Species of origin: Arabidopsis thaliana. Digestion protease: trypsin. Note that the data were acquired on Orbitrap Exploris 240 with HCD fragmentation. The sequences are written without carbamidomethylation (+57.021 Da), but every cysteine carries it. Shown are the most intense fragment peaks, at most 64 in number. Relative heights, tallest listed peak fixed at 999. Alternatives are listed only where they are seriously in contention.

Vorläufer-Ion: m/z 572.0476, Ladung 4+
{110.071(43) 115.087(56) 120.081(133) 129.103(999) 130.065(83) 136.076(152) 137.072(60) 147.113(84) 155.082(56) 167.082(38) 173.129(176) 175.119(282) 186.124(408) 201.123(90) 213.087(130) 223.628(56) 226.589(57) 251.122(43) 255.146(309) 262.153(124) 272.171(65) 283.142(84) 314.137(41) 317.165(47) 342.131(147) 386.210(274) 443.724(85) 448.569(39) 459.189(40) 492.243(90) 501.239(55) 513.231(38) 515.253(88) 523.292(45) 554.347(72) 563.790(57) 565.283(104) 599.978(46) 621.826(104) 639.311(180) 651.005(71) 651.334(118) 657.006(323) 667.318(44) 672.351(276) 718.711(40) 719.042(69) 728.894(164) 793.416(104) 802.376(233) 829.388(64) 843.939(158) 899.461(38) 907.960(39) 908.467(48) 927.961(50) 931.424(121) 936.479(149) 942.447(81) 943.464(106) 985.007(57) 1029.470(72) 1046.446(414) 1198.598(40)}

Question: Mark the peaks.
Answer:
| m/z | ion |
|---|---|
| 175.119 | y1 |
| 223.628 | y3++ |
| 386.210 | y6++ |
| 443.724 | y7++ |
| 501.239 | y8++ |
| 565.283 | y9++ |
| 621.826 | y10++ |
| 672.351 | y11++ |
| 448.569 | y11+++ |
| 728.894 | y12++ |
| 793.416 | y13++ |
| 843.939 | y14++ |
| 907.960 | y15++ |
| 936.479 | y16++ |
| 985.007 | y17++ |
| 657.006 | y17+++ |
| 718.711 | y19+++ |
| 317.165 | b3 |
| 829.388 | b8 |
| 899.461 | y15-NH3++ |
| 927.961 | y16-NH3++ |
| 283.142 | int. PGQ |
| 513.231 | int. PGQTE |
| 719.042 | y19+++ M+1 |
| 908.467 | y15++ M+1 |

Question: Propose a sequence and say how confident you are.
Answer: MGKPGQTEITLKDDLPDRDR
Assignment confidence: very strong

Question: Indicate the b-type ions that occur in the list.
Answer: b3 and b8.

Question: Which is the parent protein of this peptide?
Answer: Protein TIC110, chloroplastic (TIC110, Q8LPR9), residues 698 to 717; the same sequence is also encoded elsewhere (other genes: 3).

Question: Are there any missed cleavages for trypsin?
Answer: Cleavage did not occur after K12 and R18; the total is 2.